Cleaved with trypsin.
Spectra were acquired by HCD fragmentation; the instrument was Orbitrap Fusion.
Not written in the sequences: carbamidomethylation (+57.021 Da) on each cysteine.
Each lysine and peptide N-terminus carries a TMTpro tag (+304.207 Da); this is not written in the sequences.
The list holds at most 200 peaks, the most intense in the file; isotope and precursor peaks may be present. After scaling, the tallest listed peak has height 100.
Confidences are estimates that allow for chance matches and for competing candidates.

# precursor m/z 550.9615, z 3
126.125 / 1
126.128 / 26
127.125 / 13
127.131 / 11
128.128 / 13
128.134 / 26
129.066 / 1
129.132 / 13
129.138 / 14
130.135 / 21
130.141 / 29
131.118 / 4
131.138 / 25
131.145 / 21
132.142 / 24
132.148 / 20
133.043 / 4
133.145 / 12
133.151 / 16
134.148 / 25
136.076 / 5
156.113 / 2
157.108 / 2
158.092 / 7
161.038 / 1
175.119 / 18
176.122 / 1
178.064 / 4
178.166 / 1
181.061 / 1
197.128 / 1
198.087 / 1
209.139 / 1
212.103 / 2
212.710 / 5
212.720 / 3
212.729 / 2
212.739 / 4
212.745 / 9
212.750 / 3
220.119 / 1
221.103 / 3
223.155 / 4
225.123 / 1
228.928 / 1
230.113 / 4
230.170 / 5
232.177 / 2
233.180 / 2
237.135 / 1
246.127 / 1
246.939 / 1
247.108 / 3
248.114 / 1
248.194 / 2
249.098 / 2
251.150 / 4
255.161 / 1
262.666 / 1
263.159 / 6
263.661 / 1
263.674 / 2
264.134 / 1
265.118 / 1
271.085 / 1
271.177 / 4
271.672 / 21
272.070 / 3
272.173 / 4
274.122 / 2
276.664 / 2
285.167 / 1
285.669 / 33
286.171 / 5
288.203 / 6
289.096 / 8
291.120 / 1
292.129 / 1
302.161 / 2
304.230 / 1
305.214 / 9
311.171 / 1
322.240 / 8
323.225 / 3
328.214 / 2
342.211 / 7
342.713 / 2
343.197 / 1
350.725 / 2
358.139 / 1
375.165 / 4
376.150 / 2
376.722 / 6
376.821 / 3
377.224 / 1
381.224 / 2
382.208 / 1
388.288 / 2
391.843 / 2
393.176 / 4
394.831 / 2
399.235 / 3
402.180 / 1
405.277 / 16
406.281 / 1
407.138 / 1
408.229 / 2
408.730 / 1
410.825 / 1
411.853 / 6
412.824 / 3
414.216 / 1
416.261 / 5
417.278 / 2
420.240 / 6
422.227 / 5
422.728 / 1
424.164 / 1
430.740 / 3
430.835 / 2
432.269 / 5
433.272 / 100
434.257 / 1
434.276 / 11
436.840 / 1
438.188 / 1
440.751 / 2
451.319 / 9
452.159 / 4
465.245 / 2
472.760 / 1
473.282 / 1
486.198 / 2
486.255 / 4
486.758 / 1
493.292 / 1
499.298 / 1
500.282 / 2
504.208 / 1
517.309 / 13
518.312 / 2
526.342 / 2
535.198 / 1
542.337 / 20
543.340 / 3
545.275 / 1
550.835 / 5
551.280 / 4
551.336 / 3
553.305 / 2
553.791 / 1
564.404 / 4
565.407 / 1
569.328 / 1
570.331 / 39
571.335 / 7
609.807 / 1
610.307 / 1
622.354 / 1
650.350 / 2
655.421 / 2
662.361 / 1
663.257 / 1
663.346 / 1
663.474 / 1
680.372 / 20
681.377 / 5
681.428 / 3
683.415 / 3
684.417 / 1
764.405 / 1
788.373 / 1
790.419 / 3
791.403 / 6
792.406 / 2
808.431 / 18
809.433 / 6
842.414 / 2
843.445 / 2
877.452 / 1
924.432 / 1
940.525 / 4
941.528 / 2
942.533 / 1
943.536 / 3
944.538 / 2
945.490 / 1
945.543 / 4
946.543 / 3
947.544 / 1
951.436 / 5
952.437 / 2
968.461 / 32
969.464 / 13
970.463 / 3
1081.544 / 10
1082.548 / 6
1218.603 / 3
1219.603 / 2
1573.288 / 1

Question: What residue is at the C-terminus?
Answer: Arginine, R.

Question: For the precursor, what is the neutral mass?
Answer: 1649.863 Da, the result of (m/z minus 1.00728) times 3.

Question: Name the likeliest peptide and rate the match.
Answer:
1) QHLCQYTQLR [99%]

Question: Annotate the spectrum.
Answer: {"126.13": "reporter ion", "126.13": "reporter ion", "127.13": "reporter ion", "127.13": "reporter ion", "128.13": "reporter ion", "128.13": "reporter ion", "129.13": "reporter ion", "129.14": "reporter ion", "130.14": "reporter ion", "130.14": "reporter ion", "131.14": "reporter ion", "131.15": "reporter ion", "132.14": "reporter ion", "132.15": "reporter ion", "133.04": "C(cam) immonium", "133.15": "reporter ion", "133.15": "reporter ion", "134.15": "reporter ion", "136.08": "Y immonium", "157.11": "y1-H2O", "158.09": "y1-NH3", "175.12": "y1", "176.12": "y1 isotope", "212.10": "internal TQ-H2O", "223.16": "internal HL-CO", "230.11": "internal TQ", "246.13": "internal LC-CO", "247.11": "internal YT-H2O", "248.11": "internal YT-H2O isotope", "251.15": "internal HL", "264.13": "internal QY-CO", "265.12": "internal YT", "271.18": "y2-NH3", "274.12": "internal LC", "276.66": "b2-H2O(2+)", "285.67": "b2(2+)", "286.17": "b2(2+) isotope", "288.20": "y2", "289.10": "internal CQ", "292.13": "internal QY", "305.21": "cleaved tag", "342.21": "b3(2+)", "342.71": "b3(2+) isotope", "343.20": "internal TQL", "375.17": "internal QYT-H2O", "393.18": "internal QYT", "399.24": "y3-NH3", "402.18": "internal LCQ", "405.28": "a1", "406.28": "a1 isotope", "416.26": "y3", "422.23": "b4(2+)", "422.73": "b4(2+) isotope", "433.27": "b1", "434.28": "b1 isotope", "452.16": "internal CQY", "486.26": "b5(2+)", "486.76": "b5(2+) isotope", "499.30": "y4-H2O", "500.28": "y4-NH3", "517.31": "y4", "518.31": "y4 isotope", "542.34": "a2", "543.34": "a2 isotope", "553.31": "b2-NH3", "570.33": "b2", "571.34": "b2 isotope", "609.81": "y9(2+)", "610.31": "y9(2+) isotope", "655.42": "a3", "662.36": "y5-H2O", "663.35": "y5-NH3", "680.37": "y5", "681.38": "y5 isotope", "683.42": "b3", "684.42": "b3 isotope", "790.42": "y6-H2O", "791.40": "y6-NH3", "792.41": "y6-NH3 isotope", "808.43": "y6", "809.43": "y6 isotope", "843.45": "b4", "951.44": "y7-NH3", "952.44": "y7-NH3 isotope", "968.46": "y7", "969.46": "y7 isotope", "970.46": "y7 2nd isotope", "1081.54": "y8", "1082.55": "y8 isotope", "1218.60": "y9", "1219.60": "y9 isotope"}